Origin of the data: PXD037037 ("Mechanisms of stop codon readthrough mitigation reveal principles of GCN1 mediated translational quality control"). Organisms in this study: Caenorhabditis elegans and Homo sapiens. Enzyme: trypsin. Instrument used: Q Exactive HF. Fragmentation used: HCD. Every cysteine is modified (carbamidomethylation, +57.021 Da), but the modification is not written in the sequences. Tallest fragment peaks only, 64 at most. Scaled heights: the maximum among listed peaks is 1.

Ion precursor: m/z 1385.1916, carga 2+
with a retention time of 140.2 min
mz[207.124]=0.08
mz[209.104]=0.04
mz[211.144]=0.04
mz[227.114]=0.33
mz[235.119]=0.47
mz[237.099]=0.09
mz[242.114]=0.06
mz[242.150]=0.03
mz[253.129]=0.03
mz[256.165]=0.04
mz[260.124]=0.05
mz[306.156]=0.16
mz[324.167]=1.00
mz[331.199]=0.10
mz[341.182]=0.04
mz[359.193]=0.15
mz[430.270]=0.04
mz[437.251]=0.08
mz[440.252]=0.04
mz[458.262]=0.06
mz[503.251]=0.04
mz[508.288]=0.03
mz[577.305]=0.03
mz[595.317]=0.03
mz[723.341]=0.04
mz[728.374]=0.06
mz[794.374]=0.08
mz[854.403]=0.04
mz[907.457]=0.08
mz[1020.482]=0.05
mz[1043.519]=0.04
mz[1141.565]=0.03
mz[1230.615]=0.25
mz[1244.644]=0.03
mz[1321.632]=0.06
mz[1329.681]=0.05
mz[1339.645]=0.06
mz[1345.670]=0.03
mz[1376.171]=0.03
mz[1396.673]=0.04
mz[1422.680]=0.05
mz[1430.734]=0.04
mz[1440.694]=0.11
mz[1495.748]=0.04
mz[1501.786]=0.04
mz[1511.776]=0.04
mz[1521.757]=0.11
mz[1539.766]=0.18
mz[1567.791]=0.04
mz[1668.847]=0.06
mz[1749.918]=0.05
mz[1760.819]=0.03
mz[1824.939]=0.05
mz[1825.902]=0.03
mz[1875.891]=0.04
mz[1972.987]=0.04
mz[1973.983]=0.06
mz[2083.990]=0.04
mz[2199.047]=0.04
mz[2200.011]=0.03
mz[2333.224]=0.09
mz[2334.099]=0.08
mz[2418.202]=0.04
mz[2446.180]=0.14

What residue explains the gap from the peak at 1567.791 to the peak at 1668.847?
The gap comes to 101.056. The residue that fits is threonine (T), residue mass 101.048.

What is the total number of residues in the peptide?
It contains 27 residues.

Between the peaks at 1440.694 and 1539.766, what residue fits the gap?
The residue mass of valine (V) is 99.068, which matches the gap of 99.072.

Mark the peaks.
227.11: y2
324.17: y3
437.25: y4
508.29: y5
728.37: y7
1020.48: y9
1230.62: y11
1329.68: y12
1430.73: y13
1567.79: y14
1668.85: y15
1824.94: y17
2199.05: y21
260.12: b3
359.19: b4
458.26: b5
1339.65: b14
1440.69: b15
1539.77: b16
1749.92: b18
209.10: y2-H2O
306.16: y3-H2O
242.11: b3-H2O
341.18: b4-H2O
440.25: b5-H2O
1321.63: b14-H2O
1422.68: b15-H2O
1521.76: b16-H2O
331.20: a4
1511.78: a16
207.12: int PH-CO
211.14: int PI
235.12: int PH
256.17: int GVV
503.25: int PIYE

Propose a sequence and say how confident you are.
TTGVVLDSGDGVTHTVPIYEGYALPHA (99%)

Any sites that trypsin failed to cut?
No missed sites.

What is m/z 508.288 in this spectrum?
That peak, m/z 508.288, is y5: the last 5 residues (ALPHA), charge 1+.

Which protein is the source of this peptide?
Actin-1 (act-1, P0DM41, Caenorhabditis elegans), residues 149 to 175; the same sequence is also encoded elsewhere (other genes: 1).